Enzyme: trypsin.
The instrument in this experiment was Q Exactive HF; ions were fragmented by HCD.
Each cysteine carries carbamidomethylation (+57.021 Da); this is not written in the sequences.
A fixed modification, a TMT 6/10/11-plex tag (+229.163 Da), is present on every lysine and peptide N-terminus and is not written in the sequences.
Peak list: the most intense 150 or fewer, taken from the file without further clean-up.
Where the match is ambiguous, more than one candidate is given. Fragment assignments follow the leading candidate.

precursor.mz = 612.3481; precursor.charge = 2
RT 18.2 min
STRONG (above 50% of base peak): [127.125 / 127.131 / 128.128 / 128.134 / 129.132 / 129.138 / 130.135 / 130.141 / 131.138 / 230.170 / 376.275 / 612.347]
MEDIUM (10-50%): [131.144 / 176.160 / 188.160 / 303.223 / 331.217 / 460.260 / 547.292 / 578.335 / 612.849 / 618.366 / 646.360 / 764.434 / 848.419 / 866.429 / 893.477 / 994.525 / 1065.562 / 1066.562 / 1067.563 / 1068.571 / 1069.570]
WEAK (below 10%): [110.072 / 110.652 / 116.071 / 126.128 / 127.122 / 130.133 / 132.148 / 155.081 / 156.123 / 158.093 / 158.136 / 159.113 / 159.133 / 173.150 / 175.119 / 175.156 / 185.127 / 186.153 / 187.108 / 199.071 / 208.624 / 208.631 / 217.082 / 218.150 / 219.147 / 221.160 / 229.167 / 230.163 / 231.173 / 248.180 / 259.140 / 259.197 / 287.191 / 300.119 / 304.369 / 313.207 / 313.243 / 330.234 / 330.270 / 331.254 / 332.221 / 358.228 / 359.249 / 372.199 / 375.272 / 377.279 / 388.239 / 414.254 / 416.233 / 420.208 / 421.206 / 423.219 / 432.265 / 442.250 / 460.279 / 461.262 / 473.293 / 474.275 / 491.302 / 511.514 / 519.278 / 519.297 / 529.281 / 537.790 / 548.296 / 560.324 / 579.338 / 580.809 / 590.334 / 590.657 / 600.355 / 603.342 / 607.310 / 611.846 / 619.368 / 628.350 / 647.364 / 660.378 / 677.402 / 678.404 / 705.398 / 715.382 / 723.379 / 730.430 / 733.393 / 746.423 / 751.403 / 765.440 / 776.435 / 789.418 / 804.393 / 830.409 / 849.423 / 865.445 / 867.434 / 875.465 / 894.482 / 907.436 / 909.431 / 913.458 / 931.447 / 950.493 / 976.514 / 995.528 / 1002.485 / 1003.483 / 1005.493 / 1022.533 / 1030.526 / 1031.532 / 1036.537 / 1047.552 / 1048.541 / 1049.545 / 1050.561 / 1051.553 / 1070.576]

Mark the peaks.
376.275 y1+, 491.302 y2+, 578.335 y3+, 677.402 y4+, 764.434 y5+, 893.477 y6+, 331.217 b1+, 460.260 b2+, 547.292 b3+, 646.360 b4+, 733.393 b5+, 848.419 b6+, 359.249 y1-NH3+, 473.293 y2-H2O+, 474.275 y2-NH3+, 560.324 y3-H2O+, 660.378 y4-NH3+, 746.423 y5-H2O+, 875.465 y6-H2O+, 442.250 b2-H2O+, 529.281 b3-H2O+, 628.350 b4-H2O+, 715.382 b5-H2O+, 830.409 b6-H2O+, 303.223 a1+, 432.265 a2+, 519.297 a3+, 618.366 a4+, 705.398 a5+, 603.342 p-H2O++, 612.347 p++, 159.113 internal-SV-CO, 187.108 internal-SV, 199.071 internal-ES-H2O, 217.082 internal-ES, 230.170 cleaved tag, 126.128 tag reporter, 127.122 tag reporter, 127.125 tag reporter, 127.131 tag reporter, 128.128 tag reporter, 128.134 tag reporter, 129.132 tag reporter, 129.138 tag reporter, 130.133 tag reporter, 130.135 tag reporter, 130.141 tag reporter, 131.138 tag reporter, 131.144 tag reporter, 132.148 tag reporter 13C, 231.173 cleaved tag 13C, 332.221 b1+ 13C, 377.279 y1+ 13C, 461.262 b2+ 13C, 548.296 b3+ 13C, 579.338 y3+ 13C, 612.849 p++ 13C, 619.368 a4+ 13C, 647.364 b4+ 13C, 678.404 y4+ 13C, 765.440 y5+ 13C, 849.423 b6+ 13C, 894.482 y6+ 13C

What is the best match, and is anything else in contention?
TESVSDK
Confidence in the match: secure

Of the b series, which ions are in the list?
b1, b2, b3, b4, b5 and b6.